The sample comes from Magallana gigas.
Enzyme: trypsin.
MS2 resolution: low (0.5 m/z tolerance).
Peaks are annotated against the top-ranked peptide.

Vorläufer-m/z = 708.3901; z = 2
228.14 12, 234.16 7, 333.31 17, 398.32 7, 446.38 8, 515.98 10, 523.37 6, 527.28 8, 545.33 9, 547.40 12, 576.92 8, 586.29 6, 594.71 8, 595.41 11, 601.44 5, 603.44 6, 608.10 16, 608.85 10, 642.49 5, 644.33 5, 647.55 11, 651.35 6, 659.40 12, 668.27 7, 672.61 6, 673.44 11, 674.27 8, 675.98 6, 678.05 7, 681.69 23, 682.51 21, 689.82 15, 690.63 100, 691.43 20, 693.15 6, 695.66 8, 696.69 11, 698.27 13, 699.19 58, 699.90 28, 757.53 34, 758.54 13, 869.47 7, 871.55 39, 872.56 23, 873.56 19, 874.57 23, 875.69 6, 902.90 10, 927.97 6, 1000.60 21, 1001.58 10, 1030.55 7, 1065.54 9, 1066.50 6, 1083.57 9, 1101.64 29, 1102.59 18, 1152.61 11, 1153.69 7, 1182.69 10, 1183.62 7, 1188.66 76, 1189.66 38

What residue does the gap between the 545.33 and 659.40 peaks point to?
The observed gap, 114.07, agrees with the residue mass of asparagine (N), 114.04.

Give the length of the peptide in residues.
A total of 13 residues.

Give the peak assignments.
y(11) 1188.66; prec-H2O++ 699.19; y(8) 871.55; y(11) 13C 1189.66; y(7) 757.53; y(10) 1101.64; y(8) 13C 872.56; y(9) 1000.60; y(10) 13C 1102.59; y(3) 333.31; y(7) 13C 758.54; y(5) 547.40; b(2) 228.14; b(6) 659.40; y(9) 13C 1001.58; b(11) 1182.69; b(10)-H2O 1065.54; b(5) 545.33; b(10) 1083.57; b(5)-H2O 527.28; y(4) 446.38; b(8) 869.47; b(11) 13C 1183.62; b(4)-H2O 398.32; y(2) 234.16; y(12)++ 651.35

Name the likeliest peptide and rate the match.
NLSTENPITIVSK [confident, 99%]

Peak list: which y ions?
y2, y3, y4, y5, y7, y8, y9, y10, y11 and y12.

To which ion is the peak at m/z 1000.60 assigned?
mz=1000.60; ion=y(9); description=the last 9 residues (ENPITIVSK), charge 1+

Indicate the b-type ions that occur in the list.
b2, b5, b6, b8, b10 and b11.

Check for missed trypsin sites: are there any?
None present.